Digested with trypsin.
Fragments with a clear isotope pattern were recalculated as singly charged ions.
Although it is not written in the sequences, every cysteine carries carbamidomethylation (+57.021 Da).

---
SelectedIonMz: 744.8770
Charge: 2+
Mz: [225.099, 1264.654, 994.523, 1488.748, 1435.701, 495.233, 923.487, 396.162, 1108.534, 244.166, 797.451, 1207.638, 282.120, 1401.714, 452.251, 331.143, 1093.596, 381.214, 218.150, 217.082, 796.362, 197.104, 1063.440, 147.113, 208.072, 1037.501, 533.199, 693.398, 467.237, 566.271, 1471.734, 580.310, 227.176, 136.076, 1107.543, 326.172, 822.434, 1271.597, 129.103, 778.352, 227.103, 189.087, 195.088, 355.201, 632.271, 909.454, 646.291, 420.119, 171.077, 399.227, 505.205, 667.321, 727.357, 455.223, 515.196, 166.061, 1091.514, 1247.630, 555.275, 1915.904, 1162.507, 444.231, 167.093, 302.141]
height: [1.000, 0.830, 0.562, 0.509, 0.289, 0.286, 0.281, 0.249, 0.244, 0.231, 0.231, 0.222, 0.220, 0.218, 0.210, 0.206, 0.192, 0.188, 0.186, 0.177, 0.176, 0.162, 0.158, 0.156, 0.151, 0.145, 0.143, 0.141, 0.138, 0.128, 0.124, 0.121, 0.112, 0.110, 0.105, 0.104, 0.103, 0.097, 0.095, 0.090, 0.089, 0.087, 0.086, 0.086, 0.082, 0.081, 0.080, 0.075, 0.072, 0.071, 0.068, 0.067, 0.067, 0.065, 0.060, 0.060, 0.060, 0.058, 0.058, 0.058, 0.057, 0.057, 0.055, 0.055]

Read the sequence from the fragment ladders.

In neutral form, the 2+ precursor at m/z 744.8770 has a mass of 1487.739 Da.

y series from the C-terminal end, starting value H2O + H+ (19.018):
y1 147.113: +128.095 = K
y2 218.150: +71.037 = A
y3 381.214: +163.064 = Y
y4 452.251: +71.037 = A
y5 580.310: +128.059 = Q
y6 693.398: +113.088 = L/I
y7 822.434: +129.036 = E
y8 923.487: +101.053 = T
y9 994.523: +71.036 = A
y10 1093.596: +99.073 = V
y11 1207.638: +114.042 = N
y12 1264.654: +57.016 = G
y13 1401.714: +137.060 = H
What remains between the final y ion and the whole peptide (MH+)? 87.03 = S

b series, reading in from the N-terminus, initial value a proton (1.007):
b2 225.099: +224.092 = a gap (could be H + S, in either order)
b3 282.120: +57.021 = G
b4 396.162: +114.042 = N
b5 495.233: +99.071 = V
b6 566.271: +71.038 = A
b7 667.321: +101.050 = T
b8 796.362: +129.041 = E
b9 909.454: +113.092 = L/I
b10 1037.501: +128.047 = Q
b11 1108.534: +71.033 = A
b12 1271.597: +163.063 = Y
Subtract the last b ion from the whole peptide (MH+, less water): 199.14 = a gap (could be A + K, in either order)

Answer: the peptide is SHGNVATELQAYAK, with calculated mass 1487.737 Da. Note that the steps do not separate L from I.

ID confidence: very strong, 99%
Peak identities: 225.10 -> b2 | 1264.65 -> y12 | 994.52 -> y9 | 1488.75 -> precursor | 495.23 -> b5 | 923.49 -> y8 | 396.16 -> b4 | 1108.53 -> b11 | 1207.64 -> y11 | 282.12 -> b3 | 1401.71 -> y13 | 452.25 -> y4 | 1093.60 -> y10 | 381.21 -> y3 | 218.15 -> y2 | 796.36 -> b8 | 197.10 -> a2 | 147.11 -> y1 | 1037.50 -> b10 | 693.40 -> y6 | 467.24 -> a5 | 566.27 -> b6 | 580.31 -> y5 | 136.08 -> imm Y | 822.43 -> y7 | 1271.60 -> b12 | 129.10 -> y1-H2O | 778.35 -> b8-H2O | 195.09 -> HG internal | 909.45 -> b9 | 667.32 -> b7 | 455.22 -> b9++ | 1091.51 -> b11-NH3 | 1247.63 -> y12-NH3 | 167.09 -> HG-CO internal